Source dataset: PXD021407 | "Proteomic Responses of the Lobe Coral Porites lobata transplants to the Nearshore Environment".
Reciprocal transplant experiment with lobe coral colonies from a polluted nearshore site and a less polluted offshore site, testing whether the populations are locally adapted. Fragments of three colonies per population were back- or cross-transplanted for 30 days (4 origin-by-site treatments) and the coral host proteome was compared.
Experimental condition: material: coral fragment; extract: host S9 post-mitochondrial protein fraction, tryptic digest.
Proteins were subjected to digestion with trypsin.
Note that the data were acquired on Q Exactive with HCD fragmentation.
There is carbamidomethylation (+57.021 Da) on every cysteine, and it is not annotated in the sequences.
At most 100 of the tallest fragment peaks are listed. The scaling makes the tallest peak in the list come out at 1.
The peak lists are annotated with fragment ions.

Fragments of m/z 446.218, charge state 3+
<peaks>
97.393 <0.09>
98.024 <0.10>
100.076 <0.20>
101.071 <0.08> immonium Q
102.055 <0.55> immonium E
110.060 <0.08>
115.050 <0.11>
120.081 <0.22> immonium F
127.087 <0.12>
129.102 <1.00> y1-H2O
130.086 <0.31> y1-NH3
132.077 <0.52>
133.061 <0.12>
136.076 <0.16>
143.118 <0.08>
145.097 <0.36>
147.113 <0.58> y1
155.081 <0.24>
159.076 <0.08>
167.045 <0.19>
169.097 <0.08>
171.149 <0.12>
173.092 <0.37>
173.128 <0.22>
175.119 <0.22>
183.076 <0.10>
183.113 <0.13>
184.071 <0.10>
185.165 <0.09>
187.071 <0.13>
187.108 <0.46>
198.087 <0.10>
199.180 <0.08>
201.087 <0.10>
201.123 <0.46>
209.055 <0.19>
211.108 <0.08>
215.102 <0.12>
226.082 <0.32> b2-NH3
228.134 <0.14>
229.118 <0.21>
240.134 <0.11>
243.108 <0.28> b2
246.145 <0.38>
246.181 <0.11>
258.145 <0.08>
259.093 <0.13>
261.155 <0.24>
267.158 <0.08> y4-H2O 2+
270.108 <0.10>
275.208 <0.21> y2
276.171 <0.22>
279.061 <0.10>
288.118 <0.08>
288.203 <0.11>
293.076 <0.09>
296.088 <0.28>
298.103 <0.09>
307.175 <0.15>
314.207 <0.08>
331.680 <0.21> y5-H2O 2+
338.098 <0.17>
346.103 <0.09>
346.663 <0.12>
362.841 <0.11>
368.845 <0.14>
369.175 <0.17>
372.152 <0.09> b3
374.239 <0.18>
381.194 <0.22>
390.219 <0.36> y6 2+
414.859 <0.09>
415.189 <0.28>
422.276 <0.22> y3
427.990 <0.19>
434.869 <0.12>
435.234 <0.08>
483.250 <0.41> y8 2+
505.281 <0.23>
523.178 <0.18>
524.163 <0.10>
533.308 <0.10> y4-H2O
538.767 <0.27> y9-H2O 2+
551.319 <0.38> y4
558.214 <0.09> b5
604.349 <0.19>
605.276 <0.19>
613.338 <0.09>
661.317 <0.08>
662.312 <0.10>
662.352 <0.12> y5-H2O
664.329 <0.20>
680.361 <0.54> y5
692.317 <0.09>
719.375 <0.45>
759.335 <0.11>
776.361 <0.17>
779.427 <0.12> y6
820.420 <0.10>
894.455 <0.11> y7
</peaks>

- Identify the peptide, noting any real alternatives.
  NQEADVEEFKK - 0.99

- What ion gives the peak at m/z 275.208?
  Identity of m/z 275.208: y2 - the last 2 residues (KK), charge 1+.

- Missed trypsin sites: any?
  1 in total, after K10.